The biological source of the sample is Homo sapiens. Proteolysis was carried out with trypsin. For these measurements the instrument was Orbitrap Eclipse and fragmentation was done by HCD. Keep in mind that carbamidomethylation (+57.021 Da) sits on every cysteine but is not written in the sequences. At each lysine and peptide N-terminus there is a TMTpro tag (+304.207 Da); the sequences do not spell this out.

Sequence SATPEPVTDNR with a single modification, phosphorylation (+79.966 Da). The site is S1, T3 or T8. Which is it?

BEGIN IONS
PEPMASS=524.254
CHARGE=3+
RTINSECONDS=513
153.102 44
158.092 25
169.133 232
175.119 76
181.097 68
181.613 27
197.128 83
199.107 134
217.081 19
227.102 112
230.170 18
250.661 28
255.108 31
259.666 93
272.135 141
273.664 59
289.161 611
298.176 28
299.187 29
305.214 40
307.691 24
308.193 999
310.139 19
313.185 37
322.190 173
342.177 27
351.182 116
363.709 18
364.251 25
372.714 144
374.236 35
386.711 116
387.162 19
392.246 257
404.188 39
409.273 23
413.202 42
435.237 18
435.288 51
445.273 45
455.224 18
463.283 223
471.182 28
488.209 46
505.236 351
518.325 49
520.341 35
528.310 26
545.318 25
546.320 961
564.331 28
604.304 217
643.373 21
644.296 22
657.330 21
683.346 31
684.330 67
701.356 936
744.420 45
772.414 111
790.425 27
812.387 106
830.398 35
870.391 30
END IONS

Modification site T3, peptide SAT(+79.97)PEPVTDNR. Looking at b(1) at 392.246 and b(2) at 463.283, the match is with T3, not with S1. When tested against y(4) at 505.236, y(5) at 604.304 and y(6) at 701.356, the placement at T3 holds and the placement at T8 does not.

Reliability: 99%
What each peak is:
y(1) 175.119
y(2) 289.161
y(3) 404.188
y(4) 505.236
y(5) 604.304
y(6) 701.356
y(6)++ 351.182
y(7) 830.398
b(1) 392.246
b(2) 463.283
b(3) 644.296
b(5) 870.391
y(1)-NH3 158.092
y(2)-NH3 272.135
y(3)-NH3 387.162
y(4)-NH3 488.209
y(6)-H2O 683.346
y(6)-NH3 684.330
y(6)-H2O++ 342.177
y(7)-H2O 812.387
y(8)-H2O++ 455.224
b(2)-H2O 445.273
b(3)-H3PO4 546.320
b(4)-H3PO4 643.373
b(5)-H3PO4 772.414
a(1) 364.251
a(2) 435.288
internal PV-CO 169.133
internal PV 197.128
internal PE-CO 199.107
internal TD 217.081
internal PE 227.102
internal PVT 298.176
internal PVTD 413.202
intact tag 305.214